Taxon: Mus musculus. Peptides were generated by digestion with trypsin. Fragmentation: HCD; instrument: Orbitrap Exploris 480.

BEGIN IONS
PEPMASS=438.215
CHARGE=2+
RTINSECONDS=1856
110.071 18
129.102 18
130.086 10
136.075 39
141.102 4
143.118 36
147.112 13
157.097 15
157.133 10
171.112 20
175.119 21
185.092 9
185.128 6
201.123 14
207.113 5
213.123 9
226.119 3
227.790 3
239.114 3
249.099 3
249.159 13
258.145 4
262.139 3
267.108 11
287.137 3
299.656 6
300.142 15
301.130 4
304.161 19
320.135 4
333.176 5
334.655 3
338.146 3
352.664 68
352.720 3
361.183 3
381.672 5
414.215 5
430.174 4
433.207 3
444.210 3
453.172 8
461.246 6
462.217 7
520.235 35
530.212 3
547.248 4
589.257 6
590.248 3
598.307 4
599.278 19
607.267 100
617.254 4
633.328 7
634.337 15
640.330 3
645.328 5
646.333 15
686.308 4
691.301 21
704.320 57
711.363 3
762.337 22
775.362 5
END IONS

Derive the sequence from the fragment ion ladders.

The 2+ precursor at m/z 438.215 corresponds to a neutral mass of 874.415 Da.

Take water plus a proton (19.018) as the start and read the y series from the C-terminus:
y1 147.112: +128.094 = K
y2 262.139: +115.027 = D
y3 333.176: +71.037 = A
y4 462.217: +129.041 = E
y5 599.278: +137.061 = H
y6 762.337: +163.059 = Y
Final y -> MH+: 113.09 = L/I

The peptide comes out as LYHEADK, calculated mass 874.418 Da. These steps cannot tell L from I.

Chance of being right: 98%
What each peak is:
- 136.08: immonium Y
- 762.34: y6
- 599.28: y5
- 129.10: y1-18
- 110.07: immonium H
- 300.14: y5^2
- 147.11: y1
- 249.16: a2
- 130.09: y1-17
- 453.17: internal HEAD
- 462.22: y4
- 381.67: y6^2
- 333.18: y3
- 414.22: b3
- 320.14: internal HEA-18
- 430.17: internal YHE
- 262.14: y2
- 444.21: y4-18
- 338.15: internal HEA